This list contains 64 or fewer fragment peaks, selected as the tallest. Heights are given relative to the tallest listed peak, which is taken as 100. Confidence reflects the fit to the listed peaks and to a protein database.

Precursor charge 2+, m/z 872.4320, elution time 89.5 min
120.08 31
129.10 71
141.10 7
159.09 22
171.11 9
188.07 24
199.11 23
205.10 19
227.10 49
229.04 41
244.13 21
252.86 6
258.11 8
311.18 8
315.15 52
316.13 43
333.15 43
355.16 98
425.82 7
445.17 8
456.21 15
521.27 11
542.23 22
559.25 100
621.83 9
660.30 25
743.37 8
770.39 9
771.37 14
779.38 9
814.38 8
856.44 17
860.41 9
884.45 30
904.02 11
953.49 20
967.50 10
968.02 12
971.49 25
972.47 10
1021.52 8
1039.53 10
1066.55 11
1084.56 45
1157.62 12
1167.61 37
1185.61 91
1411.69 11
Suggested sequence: KYAASSYLSLTPEQW - near certain
PTMs: none
Bonds covered: 8 of 14
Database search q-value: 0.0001
Order not shown by the fragments: K1-S5, S6-Y7, P12-E13
Ion assignments:
205.10	y1
333.15	y2
559.25	y4
660.30	y5
860.41	y7
521.27	b5
771.37	b7
884.45	b8
971.49	b9
1084.56	b10
1185.61	b11
1411.69	b13
770.39	b14++
315.15	y2-H2O
316.13	y2-NH3
445.17	y3-NH3
542.23	y4-NH3
1066.55	b10-H2O
1167.61	b11-H2O
743.37	a7
1157.62	a11
171.11	int TP-CO
199.11	int TP
227.10	int PE
355.16	int PEQ
456.21	int TPEQ
159.09	imm W

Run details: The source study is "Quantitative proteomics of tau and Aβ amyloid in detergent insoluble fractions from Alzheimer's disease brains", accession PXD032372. The sample analysed here came from Homo sapiens. The sample: material: frontal cortex; clinical group: Alzheimer's disease. Proteins were cut into peptides with Lys-N. Recorded with HCD fragmentation (instrument: Orbitrap Eclipse).